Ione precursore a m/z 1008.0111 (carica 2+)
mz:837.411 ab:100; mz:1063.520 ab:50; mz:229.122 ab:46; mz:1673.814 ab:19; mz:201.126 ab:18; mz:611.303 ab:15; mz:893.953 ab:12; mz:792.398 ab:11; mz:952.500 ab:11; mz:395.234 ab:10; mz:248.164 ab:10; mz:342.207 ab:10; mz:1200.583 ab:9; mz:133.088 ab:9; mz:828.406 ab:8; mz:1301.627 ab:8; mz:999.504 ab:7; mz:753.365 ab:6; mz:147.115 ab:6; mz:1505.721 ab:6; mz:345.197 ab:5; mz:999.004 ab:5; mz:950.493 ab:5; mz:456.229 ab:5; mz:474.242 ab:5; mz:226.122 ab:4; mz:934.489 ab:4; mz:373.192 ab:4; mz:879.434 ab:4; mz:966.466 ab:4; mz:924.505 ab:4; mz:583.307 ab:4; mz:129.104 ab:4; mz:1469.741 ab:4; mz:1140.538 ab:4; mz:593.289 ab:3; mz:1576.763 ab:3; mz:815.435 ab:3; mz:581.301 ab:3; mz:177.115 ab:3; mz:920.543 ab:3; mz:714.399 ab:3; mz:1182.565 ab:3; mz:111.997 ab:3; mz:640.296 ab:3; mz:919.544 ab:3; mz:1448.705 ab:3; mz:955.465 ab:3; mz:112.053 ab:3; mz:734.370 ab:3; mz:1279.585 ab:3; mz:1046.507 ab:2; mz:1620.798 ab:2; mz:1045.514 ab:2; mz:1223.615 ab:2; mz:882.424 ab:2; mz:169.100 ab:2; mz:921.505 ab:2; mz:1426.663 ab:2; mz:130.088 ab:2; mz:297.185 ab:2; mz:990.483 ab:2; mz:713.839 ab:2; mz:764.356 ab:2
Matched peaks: 147.115 is y1+, 248.164 is y2+, 395.234 is y3+, 581.301 is y5+, 792.398 is y7+, 879.434 is y8+, 966.466 is y9+, 1063.520 is y10+, 1200.583 is y11+, 1301.627 is y12+, 1448.705 is y13+, 1505.721 is y14+, 753.365 is y14++, 1576.763 is y15+, 1673.814 is y16+, 837.411 is y16++, 893.953 is y17++, 950.493 is y18++, 229.122 is b2+, 342.207 is b3+, 815.435 is b8+, 952.500 is b9+, 1223.615 is b12+, 1620.798 is b16+, 129.104 is y1-H2O+, 130.088 is y1-NH3+, 1045.514 is y10-H2O+, 1182.565 is y11-H2O+, 828.406 is y16-H2O++, 934.489 is b9-H2O+, 201.126 is a2+, 924.505 is a9+, 999.004 is precursor-H2O++, 999.504 is precursor-NH3++, 169.100 is PA internal, 226.122 is PAG internal, 373.192 is PAGF internal, 474.242 is PAGFT internal, 611.303 is PAGFTH internal
Leading candidate: DLLPAGFTHPSSPNGEFTK
Confidence in the match: very strong, 99%
Other possibilities: n/a
Elemental formula: C91H135N23O29
Calculated monoisotopic mass: 2013.9796 Da
Precursor error: +13.9 ppm
Matched intensity: 85%
Species: Carnobacterium divergens
Neutral mass: 2014.008 Da

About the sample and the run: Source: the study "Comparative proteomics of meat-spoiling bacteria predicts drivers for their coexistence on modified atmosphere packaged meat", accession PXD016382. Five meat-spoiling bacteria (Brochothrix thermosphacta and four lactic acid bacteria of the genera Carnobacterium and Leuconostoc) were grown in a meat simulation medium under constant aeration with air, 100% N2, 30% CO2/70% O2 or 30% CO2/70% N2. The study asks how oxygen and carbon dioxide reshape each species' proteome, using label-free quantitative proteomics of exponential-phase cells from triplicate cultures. Conditions of this sample: material: bacterial cells; medium: meat simulation medium; time: exponential growth phase. Proteins were digested with trypsin. Which instrument and fragmentation? Q Exactive HF-X and HCD.